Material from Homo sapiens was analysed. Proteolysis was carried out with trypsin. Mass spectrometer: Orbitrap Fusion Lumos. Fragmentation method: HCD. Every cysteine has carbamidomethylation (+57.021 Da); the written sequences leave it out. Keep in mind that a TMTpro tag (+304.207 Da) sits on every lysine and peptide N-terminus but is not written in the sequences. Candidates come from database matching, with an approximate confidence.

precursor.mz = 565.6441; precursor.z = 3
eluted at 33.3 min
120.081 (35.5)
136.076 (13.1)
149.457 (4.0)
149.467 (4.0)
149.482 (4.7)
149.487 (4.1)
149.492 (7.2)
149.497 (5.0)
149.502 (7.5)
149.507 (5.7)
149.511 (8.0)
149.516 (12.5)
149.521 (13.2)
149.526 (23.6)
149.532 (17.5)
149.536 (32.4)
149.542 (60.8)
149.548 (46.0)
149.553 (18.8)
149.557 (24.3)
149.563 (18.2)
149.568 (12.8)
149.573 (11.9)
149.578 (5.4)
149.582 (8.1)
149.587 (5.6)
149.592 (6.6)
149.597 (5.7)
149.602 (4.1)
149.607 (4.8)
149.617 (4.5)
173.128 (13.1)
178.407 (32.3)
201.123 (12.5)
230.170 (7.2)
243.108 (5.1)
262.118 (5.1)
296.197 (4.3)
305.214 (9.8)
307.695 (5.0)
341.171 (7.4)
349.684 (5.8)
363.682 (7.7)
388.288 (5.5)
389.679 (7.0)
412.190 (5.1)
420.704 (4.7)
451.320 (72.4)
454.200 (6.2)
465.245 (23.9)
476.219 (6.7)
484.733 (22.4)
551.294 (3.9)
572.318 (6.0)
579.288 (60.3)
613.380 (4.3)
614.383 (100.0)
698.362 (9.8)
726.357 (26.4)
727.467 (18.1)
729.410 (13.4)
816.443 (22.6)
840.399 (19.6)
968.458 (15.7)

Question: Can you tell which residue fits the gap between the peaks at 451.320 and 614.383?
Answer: They sit 163.063 apart, and that matches tyrosine (Y) (residue mass 163.063).

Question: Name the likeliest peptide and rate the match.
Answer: CNFNQLYK (99%)

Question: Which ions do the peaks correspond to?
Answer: y1 at 451.320 | y2 at 614.383 | y2++ at 307.695 | y3 at 727.467 | b1 at 465.245 | b2 at 579.288 | b3 at 726.357 | b4 at 840.399 | b5 at 968.458 | a2 at 551.294 | a3 at 698.362 | int(NQ) at 243.108 | int(NF) at 262.118 | imm(F) at 120.081 | imm(Y) at 136.076 | cleaved tag at 305.214

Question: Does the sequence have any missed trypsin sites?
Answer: There are none.

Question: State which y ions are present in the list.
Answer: y1, y2 and y3.

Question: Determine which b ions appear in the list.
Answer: b1, b2, b3, b4 and b5.

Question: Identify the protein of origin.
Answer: UDP-N-acetylglucosamine--peptide N-acetylglucosaminyltransferase 110 kDa subunit (OGT, O15294), residues 845 to 852.